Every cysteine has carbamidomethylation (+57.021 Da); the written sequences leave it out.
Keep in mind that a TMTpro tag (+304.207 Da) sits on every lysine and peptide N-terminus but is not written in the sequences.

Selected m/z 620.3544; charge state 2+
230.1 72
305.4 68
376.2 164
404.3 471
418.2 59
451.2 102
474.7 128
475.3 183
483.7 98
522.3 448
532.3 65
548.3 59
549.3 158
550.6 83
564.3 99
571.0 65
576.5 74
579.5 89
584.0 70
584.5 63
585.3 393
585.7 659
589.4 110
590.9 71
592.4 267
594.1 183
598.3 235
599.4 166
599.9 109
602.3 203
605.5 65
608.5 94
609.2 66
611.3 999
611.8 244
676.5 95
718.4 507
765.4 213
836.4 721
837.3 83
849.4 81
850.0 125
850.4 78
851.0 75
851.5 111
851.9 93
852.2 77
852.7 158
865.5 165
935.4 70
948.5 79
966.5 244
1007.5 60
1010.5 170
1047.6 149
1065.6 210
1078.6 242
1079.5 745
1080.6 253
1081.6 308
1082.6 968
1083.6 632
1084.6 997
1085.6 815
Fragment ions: 522.3 (y4), 765.4 (y7 +GGE), 836.4 (y8 +A), 404.3 (b1 +V), 475.3 (b2 +A), 532.3 (b3 +G), 589.4 (b4 +G), 718.4 (b5 +E), 865.5 (b6 +F), 966.5 (b7 +T), 1065.6 (b8 +V), 948.5 (b7-H2O), 1047.6 (b8-H2O), 376.2 (a1), 611.3 (parent-H2O++), 837.3 (y8 isotope)
Likeliest peptide: VAGGEFTVR
Confidence in the match: firm, 99%
Mods: only the fixed ones
Elemental formula: C49[13C]7H91N13[15N]2O16
Precursor mass error: -0.1 ppm
Matched intensity: 32%
Bonds covered: 8 of 8
Source protein: Exodeoxyribonuclease 7 large subunit (xseA, A0A291QFH6)
Species: Streptomyces formicae
Observed mass: 1238.694 Da

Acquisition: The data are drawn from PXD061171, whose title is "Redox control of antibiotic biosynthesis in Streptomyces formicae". Organism: Streptomyces formicae. Sample conditions: material: whole-cell biomass; medium: SFM agar; time: 5 days growth. Peptides were generated by digestion with trypsin. Acquisition: CID on Orbitrap Eclipse. Low-resolution MS/MS; allow 0.5 m/z on fragment masses.